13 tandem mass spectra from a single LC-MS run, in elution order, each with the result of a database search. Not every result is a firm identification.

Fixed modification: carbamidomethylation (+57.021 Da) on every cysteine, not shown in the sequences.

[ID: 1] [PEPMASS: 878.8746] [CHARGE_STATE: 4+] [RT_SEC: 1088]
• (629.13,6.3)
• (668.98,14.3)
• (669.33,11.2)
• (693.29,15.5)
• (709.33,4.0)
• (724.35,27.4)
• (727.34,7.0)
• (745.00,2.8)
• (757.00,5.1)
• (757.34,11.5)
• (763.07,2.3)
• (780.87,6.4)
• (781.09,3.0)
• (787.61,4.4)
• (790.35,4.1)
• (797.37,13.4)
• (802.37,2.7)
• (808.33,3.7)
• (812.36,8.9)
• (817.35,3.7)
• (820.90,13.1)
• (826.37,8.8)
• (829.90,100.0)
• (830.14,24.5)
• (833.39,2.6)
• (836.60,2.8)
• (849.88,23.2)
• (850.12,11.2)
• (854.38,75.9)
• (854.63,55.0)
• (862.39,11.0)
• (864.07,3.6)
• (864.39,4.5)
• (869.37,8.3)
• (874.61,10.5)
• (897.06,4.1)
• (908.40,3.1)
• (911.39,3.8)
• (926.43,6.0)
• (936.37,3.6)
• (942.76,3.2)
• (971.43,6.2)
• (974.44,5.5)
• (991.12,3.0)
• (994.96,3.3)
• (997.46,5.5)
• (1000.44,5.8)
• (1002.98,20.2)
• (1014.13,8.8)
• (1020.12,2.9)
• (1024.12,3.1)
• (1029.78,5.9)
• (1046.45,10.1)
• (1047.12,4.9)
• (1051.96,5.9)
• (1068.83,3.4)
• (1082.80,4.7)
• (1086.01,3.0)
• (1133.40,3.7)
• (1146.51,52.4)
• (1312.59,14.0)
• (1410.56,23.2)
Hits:
* LGSASSSHGS(+79.97)IQESHKASRDPS(+79.97)PIQDGNEDMK - very low, 15%
* LGSASSSHGSIQESHKAS(+79.97)RDPS(+79.97)PIQDGNEDMK - very low, 10%
* LGSASSSHGSIQES(+79.97)HKASRDPS(+79.97)PIQDGNEDMK - very low, 10%
* LGS(+79.97)ASSSHGSIQESHKASRDPS(+79.97)PIQDGNEDMK - very low, 5%
Localization is not certain.
Measured neutral mass: 3511.469 Da
Fragment annotation, assuming the first: y6 at 693.29 | y8 +QD at 936.37 | y10 +PI at 1146.51 | y12 +PS(+79.97) at 1410.56 | b8 at 727.34 | y12-98 at 1312.59 | b8-18 at 709.33 | b20-98^2 at 1002.98 | prec-98^4 at 854.38 | prec-17^4 at 874.61 | prec-98^4+i at 854.63

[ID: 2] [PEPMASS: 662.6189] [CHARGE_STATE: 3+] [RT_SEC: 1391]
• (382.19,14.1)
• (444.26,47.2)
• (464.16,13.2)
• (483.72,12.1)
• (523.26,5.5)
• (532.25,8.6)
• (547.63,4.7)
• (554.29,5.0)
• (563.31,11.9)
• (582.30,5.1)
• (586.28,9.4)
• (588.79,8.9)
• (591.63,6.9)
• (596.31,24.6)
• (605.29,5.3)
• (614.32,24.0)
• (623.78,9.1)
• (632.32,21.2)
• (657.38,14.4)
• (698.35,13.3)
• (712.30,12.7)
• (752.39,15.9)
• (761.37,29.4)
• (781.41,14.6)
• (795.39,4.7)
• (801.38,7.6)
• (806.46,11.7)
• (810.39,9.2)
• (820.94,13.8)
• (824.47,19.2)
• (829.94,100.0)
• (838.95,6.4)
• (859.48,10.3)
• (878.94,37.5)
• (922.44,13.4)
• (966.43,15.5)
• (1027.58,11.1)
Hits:
* MHIEKDET(+79.97)PLST(+79.97)PTAR - medium, 75%
* MHIEKDET(+79.97)PLS(+79.97)TPTAR - very low, 15%
Localization is not certain.
Measured neutral mass: 1984.835 Da
Fragment annotation, assuming the first: y4 at 444.26 | y6 +ST(+79.97) at 712.30 | y8 +PL at 922.44 | b3 +MHI at 382.19 | y6-98 at 614.32 | y8-98 at 824.47 | y14-98^2 at 810.39 | b8-98 at 966.43 | b8-98^2 at 483.72 | b9-98^2 at 532.25 | b10-98^2 at 588.79 | b11-98^2 at 632.32

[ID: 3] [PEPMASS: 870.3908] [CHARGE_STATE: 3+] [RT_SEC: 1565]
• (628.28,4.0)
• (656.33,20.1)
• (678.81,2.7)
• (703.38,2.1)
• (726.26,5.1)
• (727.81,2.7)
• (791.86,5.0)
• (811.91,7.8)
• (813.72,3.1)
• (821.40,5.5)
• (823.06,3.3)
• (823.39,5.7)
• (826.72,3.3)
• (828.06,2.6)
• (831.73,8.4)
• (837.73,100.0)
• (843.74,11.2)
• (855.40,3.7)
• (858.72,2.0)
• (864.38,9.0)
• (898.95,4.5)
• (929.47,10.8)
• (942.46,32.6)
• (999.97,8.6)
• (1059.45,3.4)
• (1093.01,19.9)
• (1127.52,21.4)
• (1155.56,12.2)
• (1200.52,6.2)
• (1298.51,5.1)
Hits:
* TRS(+79.97)WDSSSPVDRPEPEAASPTTR - medium, 80%
* T(+79.97)RSWDSSSPVDRPEPEAASPTTR - very low, 10%
Localization is not certain.
Measured neutral mass: 2608.151 Da
Fragment annotation, assuming the first: y7 at 703.38 | y9 +PE at 929.47 | y11 +PE at 1155.56 | y12^2 +R at 656.33 | y15^2 +PVD at 811.91 | y17^2 +SS at 898.95 | y18^2 +S at 942.46 | y19^2 +D at 999.97 | y20^2 +W at 1093.01 | b5 at 726.26 | b11 at 1298.51 | b12^2 +R at 727.81 | y21-98^2 at 1127.52 | b5-98 at 628.28 | b11-98 at 1200.52 | b14-98^2 at 791.86 | b19-18^2 at 1059.45 | prec-98^3 at 837.73 | prec-18^3 at 864.38

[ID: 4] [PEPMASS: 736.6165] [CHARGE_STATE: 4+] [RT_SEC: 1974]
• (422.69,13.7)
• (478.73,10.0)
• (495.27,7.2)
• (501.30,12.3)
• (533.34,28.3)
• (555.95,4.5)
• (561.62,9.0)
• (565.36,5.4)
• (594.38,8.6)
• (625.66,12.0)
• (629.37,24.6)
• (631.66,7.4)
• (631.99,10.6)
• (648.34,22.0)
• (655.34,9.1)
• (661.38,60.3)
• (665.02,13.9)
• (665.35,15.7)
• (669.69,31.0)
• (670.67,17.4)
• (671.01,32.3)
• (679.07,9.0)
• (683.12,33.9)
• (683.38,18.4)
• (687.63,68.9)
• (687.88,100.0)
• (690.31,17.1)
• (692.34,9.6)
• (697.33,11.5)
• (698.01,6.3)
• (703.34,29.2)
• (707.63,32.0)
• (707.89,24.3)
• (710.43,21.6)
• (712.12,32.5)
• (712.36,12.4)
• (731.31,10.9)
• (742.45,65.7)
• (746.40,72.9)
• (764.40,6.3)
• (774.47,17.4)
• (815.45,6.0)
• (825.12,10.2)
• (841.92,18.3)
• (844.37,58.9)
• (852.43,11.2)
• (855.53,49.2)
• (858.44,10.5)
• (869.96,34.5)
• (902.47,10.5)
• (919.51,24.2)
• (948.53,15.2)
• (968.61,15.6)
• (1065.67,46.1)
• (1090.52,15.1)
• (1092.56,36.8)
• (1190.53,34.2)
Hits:
* T(+79.97)RTSS(+79.97)SETEEKKPEKPLILQSLGPK - very low, 10%
* T(+79.97)RTSSS(+79.97)ETEEKKPEKPLILQSLGPK - very low, 10%
* T(+79.97)RTS(+79.97)SSETEEKKPEKPLILQSLGPK - very low, 10%
* TRTSS(+79.97)S(+79.97)ETEEKKPEKPLILQSLGPK - very low, 5%
Localization is not certain.
Measured neutral mass: 2942.437 Da
Fragment annotation, assuming the first: y5 at 501.30 | y6 +Q at 629.37 | y7 +L at 742.45 | y8 +I at 855.53 | y9 +L at 968.61 | y10 +P at 1065.67 | y10^2 at 533.34 | y13^2 +PEK at 710.43 | y14^2 +K at 774.47 | y18^3 at 679.07 | prec-98^4 at 712.12

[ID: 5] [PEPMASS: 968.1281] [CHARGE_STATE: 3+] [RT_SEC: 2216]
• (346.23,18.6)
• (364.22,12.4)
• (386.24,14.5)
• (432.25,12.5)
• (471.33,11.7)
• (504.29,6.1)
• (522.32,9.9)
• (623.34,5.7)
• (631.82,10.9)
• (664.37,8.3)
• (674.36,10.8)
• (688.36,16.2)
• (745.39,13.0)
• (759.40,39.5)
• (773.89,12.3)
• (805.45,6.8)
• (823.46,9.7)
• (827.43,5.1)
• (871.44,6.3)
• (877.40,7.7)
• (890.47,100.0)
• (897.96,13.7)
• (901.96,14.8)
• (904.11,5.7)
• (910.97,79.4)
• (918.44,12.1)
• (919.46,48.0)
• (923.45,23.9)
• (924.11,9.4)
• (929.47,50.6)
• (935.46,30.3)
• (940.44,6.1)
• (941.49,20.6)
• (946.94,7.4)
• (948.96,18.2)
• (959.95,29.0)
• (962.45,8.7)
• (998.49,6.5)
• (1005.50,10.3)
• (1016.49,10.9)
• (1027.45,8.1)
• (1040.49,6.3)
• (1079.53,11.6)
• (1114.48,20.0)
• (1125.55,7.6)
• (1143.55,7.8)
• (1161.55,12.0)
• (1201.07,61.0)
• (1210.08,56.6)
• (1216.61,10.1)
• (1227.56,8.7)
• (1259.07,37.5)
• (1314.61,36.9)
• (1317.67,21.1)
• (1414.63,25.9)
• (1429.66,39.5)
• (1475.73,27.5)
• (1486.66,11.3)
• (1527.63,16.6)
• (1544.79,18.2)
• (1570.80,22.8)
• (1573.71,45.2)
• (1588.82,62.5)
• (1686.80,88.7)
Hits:
* KEKPELSEPSHLNGPSS(+79.97)DPEAAFLSR - low, 60%
* KEKPELSEPSHLNGPS(+79.97)SDPEAAFLSR - very low, 30%
Localization is not certain.
Measured neutral mass: 2901.362 Da
Fragment annotation, assuming the first: y6 at 664.37 | y8 +PE at 890.47 | y9 +D at 1005.50 | y14 at 1527.63 | y23^2 at 1259.07 | b3 +KEK at 386.24 | b8 at 941.49 | b11^2 +PSH at 631.82 | b12^2 +L at 688.36 | b13^2 +N at 745.39 | b14^2 +G at 773.89 | y4-18 at 504.29 | y11-98 at 1161.55 | y14-98 at 1429.66 | y20-98^2 at 1040.49 | y23-98^2 at 1210.08 | y24-17^2 at 1314.61 | b17-18^2 at 940.44 | prec-98^3 at 935.46 | prec-17^3 at 962.45

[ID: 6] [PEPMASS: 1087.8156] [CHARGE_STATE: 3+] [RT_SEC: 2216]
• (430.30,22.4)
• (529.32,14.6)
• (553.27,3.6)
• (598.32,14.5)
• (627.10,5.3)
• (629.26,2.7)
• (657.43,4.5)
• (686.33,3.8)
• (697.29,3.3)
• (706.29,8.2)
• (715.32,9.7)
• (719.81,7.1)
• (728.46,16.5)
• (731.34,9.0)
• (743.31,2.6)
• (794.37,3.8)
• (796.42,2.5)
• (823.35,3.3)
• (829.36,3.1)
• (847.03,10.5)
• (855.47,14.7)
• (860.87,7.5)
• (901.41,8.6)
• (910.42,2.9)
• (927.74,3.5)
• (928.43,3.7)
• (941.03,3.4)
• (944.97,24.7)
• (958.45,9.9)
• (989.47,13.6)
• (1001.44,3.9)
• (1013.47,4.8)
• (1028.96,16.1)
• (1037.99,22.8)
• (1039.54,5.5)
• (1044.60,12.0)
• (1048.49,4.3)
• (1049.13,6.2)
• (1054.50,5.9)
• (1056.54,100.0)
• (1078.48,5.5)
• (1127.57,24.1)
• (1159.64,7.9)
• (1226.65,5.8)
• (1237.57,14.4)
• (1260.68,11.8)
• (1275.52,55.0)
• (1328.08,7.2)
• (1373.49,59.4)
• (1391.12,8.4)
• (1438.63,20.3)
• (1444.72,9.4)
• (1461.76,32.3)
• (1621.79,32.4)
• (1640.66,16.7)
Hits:
* SQQSSGRTS(+79.97)GSDDPGICSNTDSTQAQVLLGK - very low, 30%
* SQQSSGRT(+79.97)SGSDDPGICSNTDSTQAQVLLGK - very low, 20%
* SQQSSGRTSGS(+79.97)DDPGICSNTDSTQAQVLLGK - very low, 10%
* S(+79.97)QQSSGRTSGSDDPGICSNTDSTQAQVLLGK - very low, 10%
Localization is not certain.
Measured neutral mass: 3260.425 Da
Fragment annotation, assuming the first: y4 at 430.30 | y6 +QV at 657.43 | y7 +A at 728.46 | y10 +STQ at 1044.60 | y11 +D at 1159.64 | y12 +T at 1260.68 | y14 +SN at 1461.76 | y15 +C at 1621.79 | y18^2 +PGI at 944.97 | b7 at 731.34 | b13 at 1373.49 | b16 +PGI at 1640.66 | y14-17 at 1444.72 | b9-98 at 901.41 | b13-98 at 1275.52

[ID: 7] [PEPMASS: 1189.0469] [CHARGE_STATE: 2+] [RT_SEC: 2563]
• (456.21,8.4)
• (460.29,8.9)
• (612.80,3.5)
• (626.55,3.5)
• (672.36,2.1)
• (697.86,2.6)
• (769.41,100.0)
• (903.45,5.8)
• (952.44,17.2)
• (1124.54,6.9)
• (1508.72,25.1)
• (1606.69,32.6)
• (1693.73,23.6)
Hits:
* DVATSPISPTENNTT(+79.97)PPDALTR - medium, 65%
* DVATSPISPTENNT(+79.97)TPPDALTR - very low, 15%
* DVATSPISPT(+79.97)ENNTTPPDALTR - very low, 10%
Localization is not certain.
Measured neutral mass: 2376.079 Da
Fragment annotation, assuming the first: y4 at 460.29 | y6 +PD at 672.36 | y7 +P at 769.41 | y14 at 1606.69 | y15 +S at 1693.73 | y17^2 +PI at 952.44 | y14-98 at 1508.72 | y17-98^2 at 903.45 | b5-18 at 456.21

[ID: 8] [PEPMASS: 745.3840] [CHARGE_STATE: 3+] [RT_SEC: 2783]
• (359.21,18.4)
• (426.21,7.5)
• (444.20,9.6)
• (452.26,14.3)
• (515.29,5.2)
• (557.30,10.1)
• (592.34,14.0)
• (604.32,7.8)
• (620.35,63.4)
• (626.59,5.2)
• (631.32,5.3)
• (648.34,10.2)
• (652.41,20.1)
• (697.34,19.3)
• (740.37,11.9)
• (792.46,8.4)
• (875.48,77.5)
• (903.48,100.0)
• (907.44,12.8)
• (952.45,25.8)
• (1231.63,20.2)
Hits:
* RPPTPAPWPSSGLGT(+79.97)PLTPPK - medium, 70%
* RPPTPAPWPSSGLGTPLT(+79.97)PPK - very low, 5%
* RPPTPAPWPS(+79.97)SGLGTPLTPPK - very low, 5%
* RPPTPAPWPSS(+79.97)GLGTPLTPPK - very low, 5%
Localization is not certain.
Measured neutral mass: 2233.130 Da
Fragment annotation, assuming the first: y6 at 652.41 | b4 at 452.26 | b6 +PA at 620.35 | b7^2 +P at 359.21 | b8 +W at 903.48 | b12 at 1231.63 | y8-98 at 792.46 | a8 at 875.48

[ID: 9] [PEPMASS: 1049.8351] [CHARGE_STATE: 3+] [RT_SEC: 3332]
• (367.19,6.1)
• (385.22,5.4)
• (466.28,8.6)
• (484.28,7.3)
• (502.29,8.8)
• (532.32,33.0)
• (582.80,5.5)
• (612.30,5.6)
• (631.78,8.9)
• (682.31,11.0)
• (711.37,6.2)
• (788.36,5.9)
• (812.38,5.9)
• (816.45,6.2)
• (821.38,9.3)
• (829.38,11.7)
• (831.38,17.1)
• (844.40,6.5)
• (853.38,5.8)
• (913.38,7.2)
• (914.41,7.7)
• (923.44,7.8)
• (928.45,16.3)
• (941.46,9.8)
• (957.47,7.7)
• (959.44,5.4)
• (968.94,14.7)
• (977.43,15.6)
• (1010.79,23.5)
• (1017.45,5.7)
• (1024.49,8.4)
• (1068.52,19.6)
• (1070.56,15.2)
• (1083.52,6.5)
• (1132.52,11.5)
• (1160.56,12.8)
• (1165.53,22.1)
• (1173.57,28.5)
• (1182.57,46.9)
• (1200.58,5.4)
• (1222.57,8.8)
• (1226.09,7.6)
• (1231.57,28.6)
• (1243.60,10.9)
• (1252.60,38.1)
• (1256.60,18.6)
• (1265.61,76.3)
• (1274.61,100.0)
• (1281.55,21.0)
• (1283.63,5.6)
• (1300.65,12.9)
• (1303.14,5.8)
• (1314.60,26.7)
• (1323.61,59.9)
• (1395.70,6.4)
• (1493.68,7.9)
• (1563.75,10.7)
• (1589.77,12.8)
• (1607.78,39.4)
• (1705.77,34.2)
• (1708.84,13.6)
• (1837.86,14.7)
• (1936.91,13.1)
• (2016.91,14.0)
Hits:
* TVSLTPSPTTQVETPDLVDHDNTS(+79.97)PLFR - medium, 80%
* TVSLTPSPTTQVETPDLVDHDNT(+79.97)SPLFR - very low, 10%
Localization is not certain.
Measured neutral mass: 3146.483 Da
Fragment annotation, assuming the first: y4 at 532.32 | y7 +NTS(+79.97) at 914.41 | y10 +DHD at 1281.55 | y12 +LV at 1493.68 | y14 +PD at 1705.77 | y14^2 at 853.38 | y19^2 at 1132.52 | y21^2 +PT at 1231.57 | y23^2 +PS at 1323.61 | b5 at 502.29 | y7-98 at 816.45 | y9-98 at 1068.52 | y12-98 at 1395.70 | y14-98 at 1607.78 | y15-98 at 1708.84 | y16-98 at 1837.86 | y17-98 at 1936.91 | y17-18 at 2016.91 | y19-98^2 at 1083.52 | y21-98^2 at 1182.57 | y21-18^2 at 1222.57 | y22-98^2 at 1226.09 | y23-98^2 at 1274.61 | y23-18^2 at 1314.60 | b5-18 at 484.28 | internal PSPTTQ at 612.30

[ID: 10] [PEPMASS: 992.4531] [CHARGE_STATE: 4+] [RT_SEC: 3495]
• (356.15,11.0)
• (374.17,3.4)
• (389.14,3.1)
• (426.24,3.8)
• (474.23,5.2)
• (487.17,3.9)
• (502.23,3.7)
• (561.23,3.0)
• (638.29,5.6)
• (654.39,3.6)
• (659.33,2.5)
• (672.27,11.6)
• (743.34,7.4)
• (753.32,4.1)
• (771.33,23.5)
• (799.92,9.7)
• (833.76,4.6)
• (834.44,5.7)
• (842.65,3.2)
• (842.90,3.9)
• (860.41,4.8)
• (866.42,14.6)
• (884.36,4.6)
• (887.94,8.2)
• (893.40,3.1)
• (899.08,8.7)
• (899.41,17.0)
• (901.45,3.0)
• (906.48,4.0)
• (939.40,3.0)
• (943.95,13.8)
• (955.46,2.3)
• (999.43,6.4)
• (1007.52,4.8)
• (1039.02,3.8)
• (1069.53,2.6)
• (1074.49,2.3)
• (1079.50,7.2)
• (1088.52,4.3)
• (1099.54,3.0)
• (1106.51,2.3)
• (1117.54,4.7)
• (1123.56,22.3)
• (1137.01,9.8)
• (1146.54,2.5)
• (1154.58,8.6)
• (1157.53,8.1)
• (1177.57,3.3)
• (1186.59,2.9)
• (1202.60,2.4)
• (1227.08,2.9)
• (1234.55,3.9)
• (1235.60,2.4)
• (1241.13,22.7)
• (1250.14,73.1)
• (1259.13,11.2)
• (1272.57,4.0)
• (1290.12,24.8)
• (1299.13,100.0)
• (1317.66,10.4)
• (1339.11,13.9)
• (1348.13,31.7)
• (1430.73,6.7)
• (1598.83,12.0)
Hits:
* MELGAPEEMGQVPPLDS(+79.97)RPSS(+79.97)PALYFTHDASLVHK - low, 50%
* MELGAPEEMGQVPPLDSRPS(+79.97)S(+79.97)PALYFTHDASLVHK - very low, 35%
Localization is not certain.
Measured neutral mass: 3965.783 Da
Fragment annotation, assuming the first: y6 at 654.39 | y8 +HD at 906.48 | y9 +T at 1007.52 | y10 +F at 1154.58 | y11 +Y at 1317.66 | y11^2 at 659.33 | y12 +L at 1430.73 | y14 +PA at 1598.83 | y14^2 at 799.92 | y19^2 at 1137.01 | y23^2 at 1348.13 | y23^3 at 899.08 | b3 +MEL at 374.17 | b5 +GA at 502.23 | b12 at 1272.57 | y15-98^2 at 834.44 | y23-98^2 at 1299.13 | y23-18^2 at 1339.11 | internal PEE at 356.15 | internal PEEMGQ at 672.27 | y23^3+i at 899.41

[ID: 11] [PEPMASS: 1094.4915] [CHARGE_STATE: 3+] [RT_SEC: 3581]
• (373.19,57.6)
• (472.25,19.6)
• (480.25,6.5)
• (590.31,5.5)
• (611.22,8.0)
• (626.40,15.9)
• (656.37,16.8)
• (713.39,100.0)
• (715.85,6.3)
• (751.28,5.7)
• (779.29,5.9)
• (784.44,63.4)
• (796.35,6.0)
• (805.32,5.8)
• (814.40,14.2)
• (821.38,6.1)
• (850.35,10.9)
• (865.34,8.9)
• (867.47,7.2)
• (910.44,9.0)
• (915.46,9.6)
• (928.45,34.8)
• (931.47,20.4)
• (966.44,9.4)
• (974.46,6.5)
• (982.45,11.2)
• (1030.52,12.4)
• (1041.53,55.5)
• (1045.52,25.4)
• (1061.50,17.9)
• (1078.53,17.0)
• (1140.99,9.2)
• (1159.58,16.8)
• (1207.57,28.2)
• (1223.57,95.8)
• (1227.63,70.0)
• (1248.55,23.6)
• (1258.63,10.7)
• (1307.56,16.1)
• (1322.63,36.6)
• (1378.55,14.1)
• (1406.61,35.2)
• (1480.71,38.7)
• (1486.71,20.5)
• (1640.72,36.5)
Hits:
* SVWVWEVDEEDEYECVSVLNSHTQDVK - fairly high, 90%
Backbone bonds with an ion: 8 of 26 | Measured neutral mass: 3280.453 Da
Fragment annotation: y5 at 590.31 | y7 +SH at 814.40 | y8 +N at 928.45 | y9 +L at 1041.53 | y11 +SV at 1227.63 | y13 +CV at 1486.71 | y19^2 at 1140.99 | b4 at 472.25 | y8-18 at 910.44

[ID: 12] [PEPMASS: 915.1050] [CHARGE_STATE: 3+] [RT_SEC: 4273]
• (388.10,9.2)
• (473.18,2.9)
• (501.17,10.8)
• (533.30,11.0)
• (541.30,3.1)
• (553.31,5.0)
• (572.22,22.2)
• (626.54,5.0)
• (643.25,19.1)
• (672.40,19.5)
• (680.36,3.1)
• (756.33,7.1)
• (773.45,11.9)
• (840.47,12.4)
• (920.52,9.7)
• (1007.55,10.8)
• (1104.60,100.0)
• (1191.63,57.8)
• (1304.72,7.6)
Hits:
* GNSSS(+79.97)PAPAASITSMLSPSFTPTSVIR - low, 45%
* GNSS(+79.97)SPAPAASITSMLSPSFTPTSVIR - very low, 10%
* GNS(+79.97)SSPAPAASITSMLSPSFTPTSVIR - very low, 10%
* GNSSSPAPAAS(+79.97)ITSMLSPSFTPTSVIR - very low, 10%
Localization is not certain.
Measured neutral mass: 2742.293 Da
Fragment annotation, assuming the first: y6 at 672.40 | y7 +T at 773.45 | y8 +F at 920.52 | y9 +S at 1007.55 | y10 +P at 1104.60 | y11 +S at 1191.63 | y12 +L at 1304.72 | internal PAASIT at 541.30

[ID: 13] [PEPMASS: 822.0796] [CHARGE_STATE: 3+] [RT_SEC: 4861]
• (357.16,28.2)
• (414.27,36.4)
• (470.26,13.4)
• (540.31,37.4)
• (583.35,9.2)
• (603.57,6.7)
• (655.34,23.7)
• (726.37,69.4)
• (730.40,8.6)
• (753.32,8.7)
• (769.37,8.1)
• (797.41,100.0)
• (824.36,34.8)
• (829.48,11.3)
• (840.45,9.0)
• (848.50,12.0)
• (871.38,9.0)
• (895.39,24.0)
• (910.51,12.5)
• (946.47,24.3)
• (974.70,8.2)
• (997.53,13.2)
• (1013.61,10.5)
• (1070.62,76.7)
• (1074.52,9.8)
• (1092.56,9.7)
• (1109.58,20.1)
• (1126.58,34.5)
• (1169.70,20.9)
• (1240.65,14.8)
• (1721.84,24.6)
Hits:
* ENLILQETSVIESLAADGS(+79.97)PGLK - high, 99%
Backbone bonds with an ion: 7 of 22 | Measured neutral mass: 2463.217 Da
Fragment annotation: y4 at 414.27 | y7 +DGS(+79.97) at 753.32 | y8 +A at 824.36 | y9 +A at 895.39 | b4 at 470.26 | b5 +L at 583.35 | b7 +QE at 840.45 | y6-98 at 540.31 | y7-98 at 655.34 | y8-98 at 726.37 | y9-98 at 797.41 | y10-98 at 910.51 | y11-98 at 997.53 | y12-98 at 1126.58 | b10-18 at 1109.58

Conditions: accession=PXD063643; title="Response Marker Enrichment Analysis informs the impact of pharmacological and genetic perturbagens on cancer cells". The sample was obtained from Homo sapiens. Conditions of this sample: strain: P31/FUJ; material: acute myeloid leukaemia cell line cells; health: acute myeloid leukaemia; treatment: cytarabine; dose: 2 µM; time: 24 h; extract: phosphopeptide enrichment (TiO2). Protease: trypsin. Data were collected on Q Exactive.